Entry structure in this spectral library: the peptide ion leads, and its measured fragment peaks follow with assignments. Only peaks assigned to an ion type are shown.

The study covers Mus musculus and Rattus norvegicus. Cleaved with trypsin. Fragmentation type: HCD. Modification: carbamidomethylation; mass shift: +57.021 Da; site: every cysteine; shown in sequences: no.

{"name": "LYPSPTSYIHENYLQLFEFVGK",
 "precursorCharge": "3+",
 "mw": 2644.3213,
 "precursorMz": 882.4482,
 "mz_array": [249.159, 136.076, 157.097, 1093.045, 185.092, 120.081, 204.134, 1185.589, 726.382, 277.155, 450.268, 839.476, 1185.102, 303.203, 129.102, 110.072, 1623.819, 579.314, 1136.569, 147.113, 967.527, 1080.611, 1486.760, 1084.551, 1357.708, 277.120, 1044.514, 1141.565, 130.086, 950.486, 960.469, 167.081, 449.202, 993.999, 101.071, 102.055, 242.148],
 "intensity_array": [100, 91, 51, 42, 38, 27, 26, 25, 23, 22, 22, 22, 21, 19, 17, 15, 14, 14, 13, 13, 13, 12, 12, 10, 10, 9, 8, 8, 8, 8, 7, 7, 7, 7, 7, 6, 6],
 "ann": ["a2", "Imm-Y", "internal VG", "y18++", "internal PS", "Imm-F", "y2", "y20++ iso1", "y6", "b2", "y4", "y7", "y20++", "y3", "y1-H2O", "Imm-H", "y13", "y5", "y19++", "y1", "y8", "y9", "y12", "y18-NH3++", "y11", "internal FE", "y17++", "b10-H2O", "y1-NH3", "y15++", "b16++", "internal PS-H2O", "internal PTSY", "y16++", "Imm-Q", "Imm-E", "internal LQ"]}
Reliability: confident

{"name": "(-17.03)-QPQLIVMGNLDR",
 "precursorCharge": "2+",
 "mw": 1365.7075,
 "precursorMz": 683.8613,
 "mz_array": [337.150, 804.401, 450.233, 705.333, 175.119, 917.485, 574.293, 422.239, 101.071, 104.053, 199.180, 242.149, 185.165, 214.155, 227.175, 662.381, 517.272, 290.144, 213.159, 1030.573],
 "intensity_array": [100, 72, 35, 31, 24, 22, 20, 20, 12, 8, 6, 5, 4, 4, 4, 4, 4, 4, 4, 3],
 "ann": ["b3", "y7", "b4", "y6", "y1", "y8", "y5", "a4", "Imm-Q", "Imm-M", "internal LI-CO", "internal QL", "internal IV-CO", "internal QL-CO", "internal LI", "b6", "y4", "y2", "internal IV", "y9"]}
Reliability: confident

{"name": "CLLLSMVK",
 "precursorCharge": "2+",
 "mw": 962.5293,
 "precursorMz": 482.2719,
 "mz_array": [246.127, 690.420, 274.121, 464.253, 577.337, 147.112, 133.043, 129.102, 246.179, 130.086, 387.203, 183.112, 377.220, 803.499, 314.206, 199.179, 431.230, 104.053, 314.152, 296.195, 445.243, 332.162, 219.079, 227.175, 173.127, 318.148, 369.195, 201.123, 191.083],
 "intensity_array": [100, 51, 26, 25, 23, 22, 19, 16, 15, 12, 12, 8, 7, 7, 7, 6, 6, 5, 5, 5, 4, 4, 4, 3, 3, 2, 2, 2, 2],
 "ann": ["a2", "y6", "b2", "y4", "y5", "y1", "a1", "y1-H2O", "y2", "y1-NH3", "b3", "internal LS-H2O", "y3", "y7", "internal LLS", "internal LL-CO", "internal LSMV", "Imm-M", "internal LSM-H2O", "internal LLS-H2O", "internal LLSM", "internal LSM", "internal SM", "internal LL", "internal LS-CO", "internal SMV", "b3-H2O", "internal LS", "internal SM-CO"]}
Reliability: confident

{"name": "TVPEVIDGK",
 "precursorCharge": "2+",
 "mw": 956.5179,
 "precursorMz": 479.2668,
 "mz_array": [173.128, 129.102, 379.208, 757.407, 204.134, 201.123, 531.312, 554.280, 326.170, 147.113, 660.354, 130.086, 432.242, 319.160, 187.107, 186.123, 102.055, 439.258, 642.340],
 "intensity_array": [100, 45, 40, 37, 32, 23, 19, 16, 15, 15, 13, 11, 9, 9, 8, 7, 7, 5, 4],
 "ann": ["a2", "y1-H2O", "y7++", "y7", "y2", "b2", "y5", "internal PEVID", "internal VPE", "y1", "y6", "y1-NH3", "y4", "y3", "y2-NH3", "y2-H2O", "Imm-E", "internal PEVI", "y6-H2O"]}
Reliability: confident

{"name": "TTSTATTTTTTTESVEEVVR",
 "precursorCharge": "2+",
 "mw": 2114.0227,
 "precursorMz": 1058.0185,
 "mz_array": [1350.675, 1451.720, 1249.627, 1148.579, 1552.771, 1047.527, 1653.834, 817.440, 946.476, 444.207, 631.337, 203.101, 373.170, 272.123, 175.119, 545.253, 646.301, 185.092, 1149.566, 1724.838, 502.295, 373.255, 1048.516, 747.351, 462.222, 274.185, 1332.652],
 "intensity_array": [100, 92, 89, 75, 68, 55, 52, 45, 38, 36, 32, 28, 28, 24, 22, 22, 21, 19, 17, 16, 15, 14, 13, 12, 11, 10, 10],
 "ann": ["y12", "y13", "y11", "y10", "y14", "y9", "y15", "y7", "y8", "b5-H2O", "y5", "b2", "b4-H2O", "b3-H2O", "y1", "b6-H2O", "b7-H2O", "b2-H2O", "y10 iso1", "y16", "y4", "y3", "y9 iso1", "b8-H2O", "b5", "y2", "y12-H2O"]}
Reliability: confident

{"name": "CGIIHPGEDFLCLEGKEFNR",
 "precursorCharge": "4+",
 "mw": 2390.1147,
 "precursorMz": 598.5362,
 "mz_array": [110.071, 133.043, 905.923, 750.388, 120.081, 175.119, 879.429, 604.284, 565.272, 576.775, 331.143, 218.059, 992.518, 581.281, 436.230, 1152.547, 102.055, 375.697, 633.318, 399.151, 553.290, 284.124, 706.850],
 "intensity_array": [100, 80, 75, 60, 56, 54, 44, 41, 39, 39, 39, 26, 23, 22, 21, 21, 21, 19, 16, 16, 14, 14, 13],
 "ann": ["Imm-H", "a1", "y15++", "y6", "Imm-F", "y1", "y7", "y15+++", "y4", "y9++", "b3", "b2", "y8", "b5", "y3", "y9", "Imm-E", "y6++", "y10++", "internal PGED", "a5", "internal PGE", "y11++"]}
Reliability: confident